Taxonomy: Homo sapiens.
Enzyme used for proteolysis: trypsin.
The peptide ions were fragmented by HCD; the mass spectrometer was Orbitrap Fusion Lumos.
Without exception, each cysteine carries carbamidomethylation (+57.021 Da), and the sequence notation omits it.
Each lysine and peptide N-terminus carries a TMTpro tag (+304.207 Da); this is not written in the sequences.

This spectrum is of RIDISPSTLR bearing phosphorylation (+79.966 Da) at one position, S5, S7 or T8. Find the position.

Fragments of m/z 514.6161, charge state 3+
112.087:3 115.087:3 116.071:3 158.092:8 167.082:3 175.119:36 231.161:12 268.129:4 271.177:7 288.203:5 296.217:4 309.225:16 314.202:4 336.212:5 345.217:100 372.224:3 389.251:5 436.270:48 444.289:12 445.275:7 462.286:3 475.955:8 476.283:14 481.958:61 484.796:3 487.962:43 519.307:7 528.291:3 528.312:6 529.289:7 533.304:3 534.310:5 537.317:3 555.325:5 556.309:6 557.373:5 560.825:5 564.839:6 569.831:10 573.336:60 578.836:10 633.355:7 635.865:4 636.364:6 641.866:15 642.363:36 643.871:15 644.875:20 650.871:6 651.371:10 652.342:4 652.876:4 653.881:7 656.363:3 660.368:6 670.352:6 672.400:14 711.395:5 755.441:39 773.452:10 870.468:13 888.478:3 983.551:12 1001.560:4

There is a fit between y4 at 476.283 and y5 at 573.336 and S5, and none between y4 at 476.283 and y5 at 573.336 and S7. Evidence: y3 at 389.251, y4 at 476.283 and y5 at 573.336. Fits S5. Does not fit T8. The modification resides on S5; written in full, RIDIS[Phospho]PSTLR.

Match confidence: 99%
Identified fragments:
m/z 345.217: b3^2+
m/z 481.958: precursor-H3PO4^3+
m/z 573.336: y5
m/z 436.270: b5-H3PO4^2+
m/z 755.441: y7-H3PO4
m/z 175.119: y1
m/z 642.363: y6-H3PO4
m/z 476.283: y4
m/z 672.400: b3-NH3
m/z 870.468: y8-H3PO4
m/z 983.551: y9-H3PO4
m/z 231.161: b1^2+
m/z 578.836: b8-H3PO4^2+
m/z 158.092: y1-NH3
m/z 271.177: y2-NH3
m/z 528.312: b7-H3PO4^2+
m/z 556.309: y5-NH3
m/z 555.325: y5-H2O
m/z 336.212: b3-H2O^2+
m/z 557.373: b2-NH3
m/z 389.251: y3
m/z 288.203: y2
m/z 372.224: y3-NH3
m/z 484.796: b6-H3PO4^2+
m/z 112.087: imm R-NH3